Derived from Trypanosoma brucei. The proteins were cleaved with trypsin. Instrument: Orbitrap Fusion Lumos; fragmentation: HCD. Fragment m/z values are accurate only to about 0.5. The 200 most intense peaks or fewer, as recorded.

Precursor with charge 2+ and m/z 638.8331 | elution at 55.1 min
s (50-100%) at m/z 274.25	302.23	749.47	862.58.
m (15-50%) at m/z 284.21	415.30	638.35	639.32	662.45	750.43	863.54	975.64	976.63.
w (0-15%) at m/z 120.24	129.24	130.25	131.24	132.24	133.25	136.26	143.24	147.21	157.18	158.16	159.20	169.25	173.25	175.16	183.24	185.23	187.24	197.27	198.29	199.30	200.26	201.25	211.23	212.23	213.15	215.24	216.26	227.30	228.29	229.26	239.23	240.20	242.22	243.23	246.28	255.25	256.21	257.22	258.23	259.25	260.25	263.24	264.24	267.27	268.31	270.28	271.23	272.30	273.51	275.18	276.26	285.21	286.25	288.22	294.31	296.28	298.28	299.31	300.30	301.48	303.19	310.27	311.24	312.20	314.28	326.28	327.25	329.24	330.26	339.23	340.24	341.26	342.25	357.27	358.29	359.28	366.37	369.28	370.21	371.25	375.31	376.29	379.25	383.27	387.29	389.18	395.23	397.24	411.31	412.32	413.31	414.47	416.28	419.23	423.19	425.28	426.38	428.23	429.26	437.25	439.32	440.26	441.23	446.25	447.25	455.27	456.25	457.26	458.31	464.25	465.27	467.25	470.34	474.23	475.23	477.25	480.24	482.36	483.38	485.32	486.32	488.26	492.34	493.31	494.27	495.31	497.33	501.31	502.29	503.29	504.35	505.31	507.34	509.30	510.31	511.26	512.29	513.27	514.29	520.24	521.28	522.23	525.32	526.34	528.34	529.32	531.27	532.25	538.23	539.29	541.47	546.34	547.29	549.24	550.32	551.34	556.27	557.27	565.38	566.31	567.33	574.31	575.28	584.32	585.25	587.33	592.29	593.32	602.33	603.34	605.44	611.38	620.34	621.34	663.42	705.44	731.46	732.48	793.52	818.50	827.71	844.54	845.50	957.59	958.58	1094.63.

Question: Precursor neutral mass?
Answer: The m/z less the proton mass (1.00728), all multiplied by 2, is 1275.652 Da.

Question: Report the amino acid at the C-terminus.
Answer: Arginine (R).

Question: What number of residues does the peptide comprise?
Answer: 11 residues.

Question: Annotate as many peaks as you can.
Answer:
175.16	y1 +R
276.26	y2 +T
375.31	y3 +V
504.35	y4 +E
605.44	y5 +T
662.45	y6 +G
749.47	y7 +S
862.58	y8 +L
975.64	y9 +L
302.23	b2 +DW
415.30	b3 +L
528.34	b4 +L
158.16	y1-NH3
259.25	y2-NH3
357.27	y3-H2O
731.46	y7-H2O
844.54	y8-H2O
957.59	y9-H2O
284.21	b2-H2O
397.24	b3-H2O
510.31	b4-H2O
274.25	a2
387.29	a3
159.20	Imm-W
376.29	y3 13C
416.28	b3 13C
663.42	y6 13C
750.43	y7 13C
863.54	y8 13C
976.63	y9 13C

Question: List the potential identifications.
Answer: DWLLSGTEVTR (99%)

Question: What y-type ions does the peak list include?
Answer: y1, y2, y3, y4, y5, y6, y7, y8 and y9.